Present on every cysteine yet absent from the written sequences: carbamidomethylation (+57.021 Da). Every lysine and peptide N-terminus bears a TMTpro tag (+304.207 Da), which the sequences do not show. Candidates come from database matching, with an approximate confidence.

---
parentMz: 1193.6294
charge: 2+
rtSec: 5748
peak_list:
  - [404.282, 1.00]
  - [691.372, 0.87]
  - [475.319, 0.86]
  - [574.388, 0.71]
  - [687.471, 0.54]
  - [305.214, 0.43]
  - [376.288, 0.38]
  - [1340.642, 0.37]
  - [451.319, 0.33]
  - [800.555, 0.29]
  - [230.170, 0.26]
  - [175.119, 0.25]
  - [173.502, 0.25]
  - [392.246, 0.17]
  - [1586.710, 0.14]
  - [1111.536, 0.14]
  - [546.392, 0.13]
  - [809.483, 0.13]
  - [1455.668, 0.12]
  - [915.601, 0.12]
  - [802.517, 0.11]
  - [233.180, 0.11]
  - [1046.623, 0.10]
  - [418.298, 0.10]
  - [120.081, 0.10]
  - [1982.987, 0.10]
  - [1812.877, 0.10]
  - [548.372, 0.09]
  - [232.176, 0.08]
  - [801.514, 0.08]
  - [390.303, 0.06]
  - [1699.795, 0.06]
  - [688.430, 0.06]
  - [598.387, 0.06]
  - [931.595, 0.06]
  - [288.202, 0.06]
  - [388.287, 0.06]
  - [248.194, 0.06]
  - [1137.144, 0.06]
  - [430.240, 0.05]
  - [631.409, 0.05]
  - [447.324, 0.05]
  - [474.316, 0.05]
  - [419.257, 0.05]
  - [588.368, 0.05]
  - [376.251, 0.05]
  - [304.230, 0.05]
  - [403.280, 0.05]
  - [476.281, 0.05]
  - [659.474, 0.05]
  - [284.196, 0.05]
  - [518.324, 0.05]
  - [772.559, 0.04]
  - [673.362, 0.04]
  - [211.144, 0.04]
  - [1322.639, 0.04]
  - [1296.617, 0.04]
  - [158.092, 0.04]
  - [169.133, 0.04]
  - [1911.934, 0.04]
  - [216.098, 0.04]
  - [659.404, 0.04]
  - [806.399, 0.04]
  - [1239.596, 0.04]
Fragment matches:
* 175.119 = y(1) +R
* 288.202 = y(2) +L
* 476.281 = y(4) +ST
* 691.372 = y(6) +SQ
* 806.399 = y(7) +D
* 1111.536 = y(10) +GTF
* 1239.596 = y(11) +Q
* 1340.642 = y(12) +T
* 1455.668 = y(13) +D
* 1586.710 = y(14) +M
* 1699.795 = y(15) +L
* 1812.877 = y(16) +L
* 1911.934 = y(17) +V
* 1982.987 = y(18) +A
* 404.282 = b(1) +V
* 475.319 = b(2) +A
* 574.388 = b(3) +V
* 687.471 = b(4) +L
* 800.555 = b(5) +L
* 931.595 = b(6) +M
* 1046.623 = b(7) +D
* 158.092 = y(1)-NH3
* 673.362 = y(6)-H2O
* 1322.639 = y(12)-H2O
* 376.288 = a(1)
* 447.324 = a(2)
* 546.392 = a(3)
* 659.474 = a(4)
* 772.559 = a(5)
* 216.098 = internal SQ
* 284.196 = internal AVL
* 120.081 = F immonium
* 305.214 = intact tag
Possible identities:
  VAVLLMDTQGTFDSQSTLR [99%]
Modifications: only the fixed ones | Elemental formula: C97[13C]7H173N25[15N]2O34S | Calculated monoisotopic mass: 2385.2535 Da | Bonds covered: 14 of 18 | Measured neutral mass: 2385.244 Da

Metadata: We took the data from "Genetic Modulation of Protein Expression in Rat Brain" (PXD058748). organism=Rattus norvegicus. Recorded for this sample: material: whole brain. enzyme=trypsin. Setup: Orbitrap Fusion, HCD.